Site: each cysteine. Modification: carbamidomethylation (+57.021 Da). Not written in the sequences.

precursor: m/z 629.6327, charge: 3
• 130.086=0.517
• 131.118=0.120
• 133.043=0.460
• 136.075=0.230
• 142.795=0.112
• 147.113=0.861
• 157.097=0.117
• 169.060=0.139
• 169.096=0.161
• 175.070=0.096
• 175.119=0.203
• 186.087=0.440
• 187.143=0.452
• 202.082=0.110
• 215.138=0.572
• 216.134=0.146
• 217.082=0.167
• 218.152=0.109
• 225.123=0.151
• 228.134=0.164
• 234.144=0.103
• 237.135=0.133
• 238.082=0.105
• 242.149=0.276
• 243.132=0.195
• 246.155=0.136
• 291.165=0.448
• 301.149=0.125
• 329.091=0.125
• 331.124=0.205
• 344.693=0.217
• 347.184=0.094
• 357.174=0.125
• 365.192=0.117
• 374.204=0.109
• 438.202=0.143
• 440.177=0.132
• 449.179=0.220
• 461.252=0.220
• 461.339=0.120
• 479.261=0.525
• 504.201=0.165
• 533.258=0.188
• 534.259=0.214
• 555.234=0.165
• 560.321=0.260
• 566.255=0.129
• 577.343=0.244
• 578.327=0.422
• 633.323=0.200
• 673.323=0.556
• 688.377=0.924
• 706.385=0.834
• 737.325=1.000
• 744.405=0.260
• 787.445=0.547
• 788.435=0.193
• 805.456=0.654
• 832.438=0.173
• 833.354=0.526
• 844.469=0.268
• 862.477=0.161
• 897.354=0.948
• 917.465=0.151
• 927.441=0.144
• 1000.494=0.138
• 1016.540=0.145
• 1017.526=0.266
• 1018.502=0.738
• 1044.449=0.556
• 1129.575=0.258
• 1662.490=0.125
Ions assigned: 147.11 y1, 234.14 y2, 291.17 y3, 438.20 y4, 566.26 y5, 737.33 y7, 897.35 y8, 449.18 y8²⁺, 243.13 b2, 479.26 b4, 578.33 b5, 706.39 b6, 805.46 b7, 862.48 b8, 130.09 y1-NH3, 216.13 y2-H2O, 374.20 y4-CH4SO, 673.32 y7-CH4SO, 833.35 y8-CH4SO, 440.18 y8-H2O²⁺, 504.20 y9-H2O²⁺, 225.12 b2-H2O, 461.25 b4-H2O, 560.32 b5-H2O, 688.38 b6-H2O, 344.69 b6-H2O²⁺, 787.45 b7-H2O, 788.44 b7-NH3, 844.47 b8-H2O, 215.14 a2, 157.10 internal VG, 186.09 internal GQ, 228.13 internal VQ, 237.14 internal VH, 365.19 internal HVQ, 133.04 immonium C(cam)
Proposed peptide: EIVHVQVGQCGNQM[+15.9949]GSK (secure, 99%)
Mods: oxidation on M14; Precursor error: -0.6 ppm; Explained intensity: 65%; Cleavages seen: 13 of 16; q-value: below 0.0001; Source protein: Tubulin beta chain (TRIADDRAFT_22309, B3RS67)

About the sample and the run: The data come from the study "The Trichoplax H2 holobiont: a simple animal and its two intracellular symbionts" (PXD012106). The sample was taken from Trichoplax sp. H2. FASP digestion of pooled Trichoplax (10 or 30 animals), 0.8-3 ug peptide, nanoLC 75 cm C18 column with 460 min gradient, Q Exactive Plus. The sample: material: whole animals. Proteins were digested with trypsin. Fragmentation technique: HCD.